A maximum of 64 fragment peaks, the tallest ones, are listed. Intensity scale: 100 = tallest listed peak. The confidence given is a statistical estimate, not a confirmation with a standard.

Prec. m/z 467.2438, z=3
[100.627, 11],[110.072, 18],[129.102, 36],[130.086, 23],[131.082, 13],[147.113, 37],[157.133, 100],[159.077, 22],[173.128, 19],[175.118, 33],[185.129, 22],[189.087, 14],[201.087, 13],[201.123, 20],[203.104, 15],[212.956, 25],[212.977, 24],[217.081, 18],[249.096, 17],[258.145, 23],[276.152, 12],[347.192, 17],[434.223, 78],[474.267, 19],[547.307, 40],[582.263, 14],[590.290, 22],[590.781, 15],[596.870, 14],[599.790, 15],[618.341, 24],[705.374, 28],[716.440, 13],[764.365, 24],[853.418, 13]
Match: ALQHSGTSALSAEK
Probability correct: 0.99
Also possible: n/a
PTMs: none
Monoisotopic mass: 1398.7103 Da
Error: -0.5 ppm
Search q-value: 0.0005
Observed mass: 1398.710 Da
Order not shown by the fragments: A1-L2, Q3-T7
Peak annotations:
ion	m/z
immonium H	110.072
y(1)-H2O	129.102
y(1)-NH3	130.086
int. GT-CO	131.082
y(1)	147.113
a(2)	157.133
int. GT	159.077
int. LS-CO	173.128
b(2)	185.129
int. TS	189.087
int. AE	201.087
int. LS	201.123
y(2)-H2O	258.145
y(2)	276.152
y(3)	347.192
y(4)	434.223
y(5)	547.307
y(12)-NH3²⁺	599.790
y(6)	618.341
y(7)	705.374
b(8)-H2O	764.365
b(9)	853.418

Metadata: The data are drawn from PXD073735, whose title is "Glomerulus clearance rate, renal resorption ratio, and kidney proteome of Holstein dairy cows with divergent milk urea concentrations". The sample originates from Bos taurus. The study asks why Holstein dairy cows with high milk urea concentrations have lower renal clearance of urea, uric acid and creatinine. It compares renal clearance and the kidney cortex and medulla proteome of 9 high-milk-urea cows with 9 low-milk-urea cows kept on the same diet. Experimental condition: strain: German Holstein; material: kidney cortex and medulla; medium: total mixed ration, 15% crude protein. Cleavage enzyme: trypsin. The mass spectrometer was Q Exactive HF.